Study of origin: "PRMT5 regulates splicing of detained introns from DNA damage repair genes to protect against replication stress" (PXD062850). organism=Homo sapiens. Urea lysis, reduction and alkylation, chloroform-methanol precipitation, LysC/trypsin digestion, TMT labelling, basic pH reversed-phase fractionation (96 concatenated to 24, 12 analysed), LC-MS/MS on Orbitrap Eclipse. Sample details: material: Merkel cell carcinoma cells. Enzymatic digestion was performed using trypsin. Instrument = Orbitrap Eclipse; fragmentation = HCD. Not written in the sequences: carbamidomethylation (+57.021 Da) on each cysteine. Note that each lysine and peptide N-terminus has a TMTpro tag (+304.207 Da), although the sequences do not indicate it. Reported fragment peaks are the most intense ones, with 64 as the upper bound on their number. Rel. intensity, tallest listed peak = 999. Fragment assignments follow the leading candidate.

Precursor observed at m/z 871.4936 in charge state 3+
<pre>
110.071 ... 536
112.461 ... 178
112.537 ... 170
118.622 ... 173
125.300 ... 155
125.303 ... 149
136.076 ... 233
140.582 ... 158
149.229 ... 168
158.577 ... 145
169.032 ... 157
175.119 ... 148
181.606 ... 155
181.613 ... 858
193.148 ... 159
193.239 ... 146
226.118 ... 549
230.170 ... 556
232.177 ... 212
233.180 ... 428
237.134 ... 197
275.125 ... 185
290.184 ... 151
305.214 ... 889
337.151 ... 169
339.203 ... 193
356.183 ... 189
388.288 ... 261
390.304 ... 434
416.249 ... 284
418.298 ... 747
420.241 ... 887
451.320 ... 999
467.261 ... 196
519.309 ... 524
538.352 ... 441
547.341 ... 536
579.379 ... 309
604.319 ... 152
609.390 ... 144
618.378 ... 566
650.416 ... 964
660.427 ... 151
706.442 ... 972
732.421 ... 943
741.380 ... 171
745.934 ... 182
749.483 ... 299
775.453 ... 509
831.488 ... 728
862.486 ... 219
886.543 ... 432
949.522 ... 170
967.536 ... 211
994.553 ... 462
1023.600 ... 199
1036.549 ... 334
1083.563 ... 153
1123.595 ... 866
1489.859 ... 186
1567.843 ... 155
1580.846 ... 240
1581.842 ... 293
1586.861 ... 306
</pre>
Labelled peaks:
451.320 → y1
579.379 → y2
650.416 → y3
749.483 → y4
886.543 → y5
1023.600 → y6
1489.859 → y10
420.241 → b1
519.309 → b2
618.378 → b3
732.421 → b4
831.488 → b5
994.553 → b6
1123.595 → b7
339.203 → int. PQL
467.261 → int. PQLQ
604.319 → int. PQLQH
741.380 → int. PQLQHH
110.071 → immonium H
136.076 → immonium Y
305.214 → tag ion
Peptide candidates:
  DVVNVYEPQLQHHVAQK | 0.90
PTMs: only the fixed ones
Calculated mass: 2611.4368 Da
Error: +8.5 ppm
Share of listed intensity explained: 47%
Bond coverage: 13 of 16
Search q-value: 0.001
Organism: Homo sapiens
Precursor neutral mass: 2611.459 Da
Probably co-isolated: IELDSSSPASK, 2+, precursor 871.49. Ions: y2 538.352, b2 547.341, y3 609.390, b3 660.427, y4 706.442, b4 775.453, b5 862.486, b6 949.522, y7 967.536, b7 1036.549